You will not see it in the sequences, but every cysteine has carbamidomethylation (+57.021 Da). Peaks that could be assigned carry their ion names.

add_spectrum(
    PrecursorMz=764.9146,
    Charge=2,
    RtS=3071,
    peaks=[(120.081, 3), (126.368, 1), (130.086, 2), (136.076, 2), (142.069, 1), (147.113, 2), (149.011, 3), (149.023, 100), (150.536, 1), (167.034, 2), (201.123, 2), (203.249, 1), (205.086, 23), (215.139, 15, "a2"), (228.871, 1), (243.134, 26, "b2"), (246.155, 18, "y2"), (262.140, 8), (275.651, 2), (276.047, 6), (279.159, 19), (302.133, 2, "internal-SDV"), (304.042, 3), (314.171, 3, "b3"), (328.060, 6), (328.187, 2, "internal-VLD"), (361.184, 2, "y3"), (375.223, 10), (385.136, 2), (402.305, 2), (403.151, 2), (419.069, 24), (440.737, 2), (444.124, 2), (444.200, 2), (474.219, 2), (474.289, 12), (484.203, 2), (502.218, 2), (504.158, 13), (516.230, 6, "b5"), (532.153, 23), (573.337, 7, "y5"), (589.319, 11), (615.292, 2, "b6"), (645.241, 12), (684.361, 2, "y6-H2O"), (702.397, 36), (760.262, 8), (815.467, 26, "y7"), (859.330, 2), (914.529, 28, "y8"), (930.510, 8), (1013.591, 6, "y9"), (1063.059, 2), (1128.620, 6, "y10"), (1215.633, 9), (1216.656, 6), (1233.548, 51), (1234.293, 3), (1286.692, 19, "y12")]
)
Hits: {"IEASDVVLEVLDAR": "very high, 99%"}
PTMs: none | Molecular formula: C66H113N17O24 | Neutral mass: 1527.815 Da

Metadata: The sample was taken from Homo sapiens. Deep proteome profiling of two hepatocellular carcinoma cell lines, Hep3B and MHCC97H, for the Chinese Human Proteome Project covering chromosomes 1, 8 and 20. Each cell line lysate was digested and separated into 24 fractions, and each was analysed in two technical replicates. Recorded for this sample: run type: fraction series; strain: Hep3B; material: cells; health: hepatocellular carcinoma; method: Q Exactive, data-dependent LC-MS/MS; fraction: fraction 4. MS/MS fragmentation: HCD.